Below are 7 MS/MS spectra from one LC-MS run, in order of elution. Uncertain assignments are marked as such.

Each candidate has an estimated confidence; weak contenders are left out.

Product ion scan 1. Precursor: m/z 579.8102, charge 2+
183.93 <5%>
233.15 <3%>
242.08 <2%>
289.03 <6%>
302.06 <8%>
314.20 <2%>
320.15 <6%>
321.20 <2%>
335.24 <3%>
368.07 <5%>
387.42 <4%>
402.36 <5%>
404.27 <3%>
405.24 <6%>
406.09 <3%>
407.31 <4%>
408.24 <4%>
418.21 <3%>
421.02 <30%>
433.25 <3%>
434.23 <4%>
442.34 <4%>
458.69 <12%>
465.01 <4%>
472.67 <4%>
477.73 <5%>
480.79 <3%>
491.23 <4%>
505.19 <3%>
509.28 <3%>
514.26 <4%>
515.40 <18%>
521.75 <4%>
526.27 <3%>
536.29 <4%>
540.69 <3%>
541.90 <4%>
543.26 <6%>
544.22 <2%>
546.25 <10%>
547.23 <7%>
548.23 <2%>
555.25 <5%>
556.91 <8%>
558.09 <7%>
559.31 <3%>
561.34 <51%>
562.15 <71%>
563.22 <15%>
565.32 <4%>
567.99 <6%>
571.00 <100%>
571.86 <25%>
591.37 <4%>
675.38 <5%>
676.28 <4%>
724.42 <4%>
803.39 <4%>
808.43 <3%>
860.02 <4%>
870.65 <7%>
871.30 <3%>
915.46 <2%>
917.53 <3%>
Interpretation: no confident match

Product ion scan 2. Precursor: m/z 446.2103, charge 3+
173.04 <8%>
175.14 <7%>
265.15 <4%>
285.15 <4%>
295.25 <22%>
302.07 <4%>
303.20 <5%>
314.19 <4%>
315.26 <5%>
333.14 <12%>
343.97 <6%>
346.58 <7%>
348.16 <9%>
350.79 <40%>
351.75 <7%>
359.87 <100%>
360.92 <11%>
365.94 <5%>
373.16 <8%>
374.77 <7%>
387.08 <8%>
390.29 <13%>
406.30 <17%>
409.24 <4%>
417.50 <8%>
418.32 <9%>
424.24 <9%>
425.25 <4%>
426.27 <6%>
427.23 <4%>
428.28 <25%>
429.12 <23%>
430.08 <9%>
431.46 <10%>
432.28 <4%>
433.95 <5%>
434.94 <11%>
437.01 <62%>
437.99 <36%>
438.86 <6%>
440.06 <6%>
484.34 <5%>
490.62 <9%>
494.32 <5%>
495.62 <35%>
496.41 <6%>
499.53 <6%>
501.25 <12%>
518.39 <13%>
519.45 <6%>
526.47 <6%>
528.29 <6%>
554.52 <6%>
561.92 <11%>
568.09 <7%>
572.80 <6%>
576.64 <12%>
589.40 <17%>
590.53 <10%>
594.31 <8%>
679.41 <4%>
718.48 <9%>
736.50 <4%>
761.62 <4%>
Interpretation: no reliable match

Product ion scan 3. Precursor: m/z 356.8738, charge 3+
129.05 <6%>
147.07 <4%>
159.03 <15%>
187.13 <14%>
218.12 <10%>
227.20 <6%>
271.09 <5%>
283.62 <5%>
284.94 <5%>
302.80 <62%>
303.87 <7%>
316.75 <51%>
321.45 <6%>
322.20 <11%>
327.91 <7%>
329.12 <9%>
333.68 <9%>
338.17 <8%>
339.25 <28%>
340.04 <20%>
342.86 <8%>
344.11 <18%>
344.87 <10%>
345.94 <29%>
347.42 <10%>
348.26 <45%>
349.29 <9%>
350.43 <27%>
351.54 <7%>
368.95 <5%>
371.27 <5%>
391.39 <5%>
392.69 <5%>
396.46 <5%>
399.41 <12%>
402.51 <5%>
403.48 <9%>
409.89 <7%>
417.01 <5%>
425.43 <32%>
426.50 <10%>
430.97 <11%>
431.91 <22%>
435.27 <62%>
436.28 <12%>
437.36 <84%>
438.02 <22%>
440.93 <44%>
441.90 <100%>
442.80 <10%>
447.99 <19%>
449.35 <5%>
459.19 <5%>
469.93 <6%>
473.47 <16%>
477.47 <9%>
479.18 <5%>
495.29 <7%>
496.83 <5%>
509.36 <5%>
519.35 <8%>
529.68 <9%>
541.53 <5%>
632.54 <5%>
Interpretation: NARTPRTPR [outside chance]
Peak annotations: 187.13 -> y3++ | 399.41 -> b7++ | 447.99 -> b8++

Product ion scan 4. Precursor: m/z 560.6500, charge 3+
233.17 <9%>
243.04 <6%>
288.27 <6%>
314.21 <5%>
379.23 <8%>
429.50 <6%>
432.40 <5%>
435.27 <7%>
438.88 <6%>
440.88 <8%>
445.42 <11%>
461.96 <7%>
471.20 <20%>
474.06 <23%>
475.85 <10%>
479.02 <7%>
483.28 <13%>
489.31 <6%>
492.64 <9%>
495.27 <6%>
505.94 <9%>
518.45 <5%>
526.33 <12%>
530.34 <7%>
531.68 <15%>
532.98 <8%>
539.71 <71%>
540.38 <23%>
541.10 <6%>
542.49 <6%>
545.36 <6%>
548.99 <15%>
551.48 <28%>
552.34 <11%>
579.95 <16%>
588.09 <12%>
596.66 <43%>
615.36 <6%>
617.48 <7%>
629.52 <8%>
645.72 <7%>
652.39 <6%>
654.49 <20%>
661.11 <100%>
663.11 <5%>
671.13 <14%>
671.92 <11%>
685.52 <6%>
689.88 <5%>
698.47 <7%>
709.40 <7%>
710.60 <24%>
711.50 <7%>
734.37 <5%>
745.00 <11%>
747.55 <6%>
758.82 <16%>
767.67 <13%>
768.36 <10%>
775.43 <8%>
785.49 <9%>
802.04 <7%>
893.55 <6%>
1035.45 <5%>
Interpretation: not identified

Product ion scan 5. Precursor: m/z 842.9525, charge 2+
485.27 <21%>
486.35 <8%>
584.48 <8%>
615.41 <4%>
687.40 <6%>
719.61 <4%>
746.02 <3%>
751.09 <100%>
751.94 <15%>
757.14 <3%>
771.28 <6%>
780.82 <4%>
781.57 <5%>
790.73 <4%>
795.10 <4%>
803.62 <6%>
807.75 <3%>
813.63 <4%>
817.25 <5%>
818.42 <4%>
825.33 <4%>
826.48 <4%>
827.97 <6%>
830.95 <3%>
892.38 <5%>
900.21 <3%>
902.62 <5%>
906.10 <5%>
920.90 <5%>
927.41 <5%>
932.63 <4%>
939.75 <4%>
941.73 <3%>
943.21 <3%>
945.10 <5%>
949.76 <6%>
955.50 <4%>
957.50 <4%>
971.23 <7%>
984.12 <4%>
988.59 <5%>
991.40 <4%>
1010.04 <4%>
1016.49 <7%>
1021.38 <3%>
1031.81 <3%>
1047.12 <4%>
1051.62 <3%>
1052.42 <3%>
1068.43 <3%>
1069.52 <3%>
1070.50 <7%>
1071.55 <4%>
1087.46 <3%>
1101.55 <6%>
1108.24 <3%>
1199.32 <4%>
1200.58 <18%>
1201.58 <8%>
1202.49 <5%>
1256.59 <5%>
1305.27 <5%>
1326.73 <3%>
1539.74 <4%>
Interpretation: LRESERVTVETHTK [uncertain]
Peak annotations: 771.28 -> b6+

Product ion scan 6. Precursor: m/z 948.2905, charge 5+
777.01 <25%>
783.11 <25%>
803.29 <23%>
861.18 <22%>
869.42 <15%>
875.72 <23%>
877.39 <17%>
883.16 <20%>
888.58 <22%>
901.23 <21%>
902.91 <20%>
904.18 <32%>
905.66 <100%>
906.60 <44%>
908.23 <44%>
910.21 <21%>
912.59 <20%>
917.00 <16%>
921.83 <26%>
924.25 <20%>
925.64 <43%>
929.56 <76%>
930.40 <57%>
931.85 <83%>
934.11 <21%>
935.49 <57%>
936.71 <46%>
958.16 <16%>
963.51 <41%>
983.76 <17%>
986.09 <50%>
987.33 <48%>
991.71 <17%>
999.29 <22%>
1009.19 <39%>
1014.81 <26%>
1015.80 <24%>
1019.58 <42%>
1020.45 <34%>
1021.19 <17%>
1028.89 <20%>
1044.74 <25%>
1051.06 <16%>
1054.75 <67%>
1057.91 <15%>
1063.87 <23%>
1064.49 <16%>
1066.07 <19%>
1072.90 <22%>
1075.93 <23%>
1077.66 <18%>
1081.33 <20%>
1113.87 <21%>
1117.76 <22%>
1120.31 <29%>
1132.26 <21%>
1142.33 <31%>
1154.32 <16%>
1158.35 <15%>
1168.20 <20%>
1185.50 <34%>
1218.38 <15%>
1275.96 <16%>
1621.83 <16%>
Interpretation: no confident match

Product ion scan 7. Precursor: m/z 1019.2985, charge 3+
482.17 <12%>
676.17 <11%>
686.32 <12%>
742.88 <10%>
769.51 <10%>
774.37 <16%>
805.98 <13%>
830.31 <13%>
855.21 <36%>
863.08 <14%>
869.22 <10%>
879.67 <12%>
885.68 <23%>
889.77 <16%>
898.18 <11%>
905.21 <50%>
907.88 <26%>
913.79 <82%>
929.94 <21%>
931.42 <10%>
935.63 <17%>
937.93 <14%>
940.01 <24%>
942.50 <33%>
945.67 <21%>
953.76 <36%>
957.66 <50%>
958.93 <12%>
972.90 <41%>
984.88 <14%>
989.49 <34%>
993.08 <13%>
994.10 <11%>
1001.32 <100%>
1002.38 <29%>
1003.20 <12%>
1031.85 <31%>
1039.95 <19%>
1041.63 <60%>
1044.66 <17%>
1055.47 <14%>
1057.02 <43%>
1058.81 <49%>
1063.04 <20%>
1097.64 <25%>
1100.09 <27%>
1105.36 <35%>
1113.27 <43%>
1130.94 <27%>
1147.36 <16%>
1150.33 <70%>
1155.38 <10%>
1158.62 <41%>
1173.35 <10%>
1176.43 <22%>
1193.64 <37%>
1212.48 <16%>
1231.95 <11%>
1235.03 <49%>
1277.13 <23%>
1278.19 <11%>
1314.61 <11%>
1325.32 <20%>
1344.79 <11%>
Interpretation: unidentified

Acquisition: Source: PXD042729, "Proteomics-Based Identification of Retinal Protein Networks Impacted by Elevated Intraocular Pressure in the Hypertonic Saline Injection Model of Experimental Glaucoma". The sample derives from Rattus norvegicus. The sample: strain: Brown Norway; material: retina; health: ocular hypertension; treatment: hypertonic saline episcleral vein injection; time: 3 weeks after ocular hypertension. Proteolysis: trypsin. The mass spectrometer was LTQ Orbitrap Velos. Fragments were measured at unit resolution, so match them within 0.5 m/z.